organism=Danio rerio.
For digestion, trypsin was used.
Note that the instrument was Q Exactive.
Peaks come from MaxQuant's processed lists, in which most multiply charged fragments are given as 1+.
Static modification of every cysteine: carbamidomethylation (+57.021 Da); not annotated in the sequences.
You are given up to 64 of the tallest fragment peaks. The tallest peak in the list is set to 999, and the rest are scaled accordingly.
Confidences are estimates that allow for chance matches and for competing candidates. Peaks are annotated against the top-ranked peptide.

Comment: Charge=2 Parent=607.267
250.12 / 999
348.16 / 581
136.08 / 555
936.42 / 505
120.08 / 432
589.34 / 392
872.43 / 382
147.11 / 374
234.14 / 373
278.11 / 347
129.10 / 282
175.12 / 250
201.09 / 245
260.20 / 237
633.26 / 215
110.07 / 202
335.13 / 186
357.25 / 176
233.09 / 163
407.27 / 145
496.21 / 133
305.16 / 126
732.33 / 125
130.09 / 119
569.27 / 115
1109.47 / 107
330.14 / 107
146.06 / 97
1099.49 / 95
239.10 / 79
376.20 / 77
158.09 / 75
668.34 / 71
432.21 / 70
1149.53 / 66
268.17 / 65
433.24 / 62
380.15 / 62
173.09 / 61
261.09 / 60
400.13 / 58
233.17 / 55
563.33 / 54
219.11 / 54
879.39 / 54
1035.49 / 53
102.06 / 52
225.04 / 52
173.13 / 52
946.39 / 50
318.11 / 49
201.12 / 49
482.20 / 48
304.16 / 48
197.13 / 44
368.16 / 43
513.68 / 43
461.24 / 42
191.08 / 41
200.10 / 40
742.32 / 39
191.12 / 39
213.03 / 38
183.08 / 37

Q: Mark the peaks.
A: 147.11 is y1 +K, 234.14 is y2 +S, 496.21 is y4 +M(+15.99)D, 633.26 is y5 +H, 732.33 is y6 +V, 879.39 is y7 +F, 936.42 is y8 +G, 1099.49 is y9 +Y, 278.11 is b2 +NY, 335.13 is b3 +G, 482.20 is b4 +F, 129.10 is y1-H2O, 130.09 is y1-NH3, 432.21 is y4-CH4SO, 569.27 is y5-CH4SO, 668.34 is y6-CH4SO, 872.43 is y8-CH4SO, 1035.49 is y9-CH4SO, 261.09 is b2-NH3, 318.11 is b3-NH3, 250.12 is a2, 368.16 is internal-YGF, 400.13 is internal-HM(+15.99)D, 110.07 is imm H, 120.08 is imm F, 136.08 is imm Y

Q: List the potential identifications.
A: NYGFVHM(+15.99)DSK, very high, 99%

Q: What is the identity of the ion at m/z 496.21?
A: The signal at m/z 496.21 corresponds to y4, namely the last 4 residues (MDSK), charge 1+.

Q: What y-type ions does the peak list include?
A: y1, y2, y4, y5, y6, y7, y8 and y9.